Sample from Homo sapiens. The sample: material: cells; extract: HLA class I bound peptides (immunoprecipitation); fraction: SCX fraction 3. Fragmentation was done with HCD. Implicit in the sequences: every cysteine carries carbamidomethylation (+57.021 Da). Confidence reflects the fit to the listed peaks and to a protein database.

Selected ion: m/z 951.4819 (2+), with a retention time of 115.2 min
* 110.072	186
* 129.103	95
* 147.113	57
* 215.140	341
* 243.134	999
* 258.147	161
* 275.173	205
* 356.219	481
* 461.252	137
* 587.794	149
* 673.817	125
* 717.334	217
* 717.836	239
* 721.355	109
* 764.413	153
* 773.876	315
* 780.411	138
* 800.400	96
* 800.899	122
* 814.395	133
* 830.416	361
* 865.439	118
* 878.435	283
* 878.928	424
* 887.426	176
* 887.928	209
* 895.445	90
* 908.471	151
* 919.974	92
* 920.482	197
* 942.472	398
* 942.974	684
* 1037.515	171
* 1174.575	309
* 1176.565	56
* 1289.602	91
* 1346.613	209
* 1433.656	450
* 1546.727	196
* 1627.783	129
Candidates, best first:
* LEILSGDHEQRYWQK, 0.99
Mass error: +3.2 ppm; Explained intensity: 83%; Bond coverage: 12 of 14
Interpreted peaks:
* 110.072	186 = imm. H
* 129.103	95 = y1-18
* 147.113	57 = y1
* 215.140	341 = a2
* 243.134	999 = b2
* 258.147	161 = y2-17
* 275.173	205 = y2
* 356.219	481 = b3
* 461.252	137 = y3
* 587.794	149 = y8(2+)
* 673.817	125 = y10(2+)
* 717.334	217 = y11(2+)
* 717.836	239 = y11(2+)+i
* 721.355	109 = b12(2+)
* 764.413	153 = ?
* 773.876	315 = y12(2+)
* 780.411	138 = y5
* 800.400	96 = ?
* 800.899	122 = ?
* 814.395	133 = b13(2+)
* 830.416	361 = y13(2+)
* 865.439	118 = b8
* 878.435	283 = b14(2+)
* 878.928	424 = ?
* 887.426	176 = ?
* 887.928	209 = ?
* 895.445	90 = ?
* 908.471	151 = y6
* 919.974	92 = ?
* 920.482	197 = ?
* 942.472	398 = p-18(2+)
* 942.974	684 = p-17(2+)
* 1037.515	171 = y7
* 1174.575	309 = y8
* 1176.565	56 = ?
* 1289.602	91 = y9
* 1346.613	209 = y10
* 1433.656	450 = y11
* 1546.727	196 = y12
* 1627.783	129 = b13